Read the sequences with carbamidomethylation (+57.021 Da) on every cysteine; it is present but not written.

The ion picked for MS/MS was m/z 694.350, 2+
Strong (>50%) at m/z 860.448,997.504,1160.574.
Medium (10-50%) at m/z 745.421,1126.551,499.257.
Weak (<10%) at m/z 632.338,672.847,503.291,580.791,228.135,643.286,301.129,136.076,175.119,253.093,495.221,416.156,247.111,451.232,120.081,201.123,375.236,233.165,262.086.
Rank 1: (carb)-AIYHDLEQSIR
Probability correct: 80%
Competing matches: another sequence or form - 20%
Annotated peaks: {"136.076": "imm(Y)", "175.119": "y1", "201.123": "internal SI", "228.135": "b2", "253.093": "internal HD", "301.129": "internal YH", "375.236": "y3", "416.156": "internal YHD", "495.221": "internal HDLE", "499.257": "y8^2", "503.291": "y4", "580.791": "y9^2", "632.338": "y5", "643.286": "b5", "745.421": "y6", "860.448": "y7", "997.504": "y8", "1160.574": "y9"}

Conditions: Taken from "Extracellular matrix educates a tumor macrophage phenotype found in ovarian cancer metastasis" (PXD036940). The biological material was derived from Homo sapiens. Experimental condition: clinical group: ovarian cancer metastasis; extract: ECM enrichment, urea solubilization, trypsin digest. Digestion protease: trypsin. These spectra were measured on Q Exactive.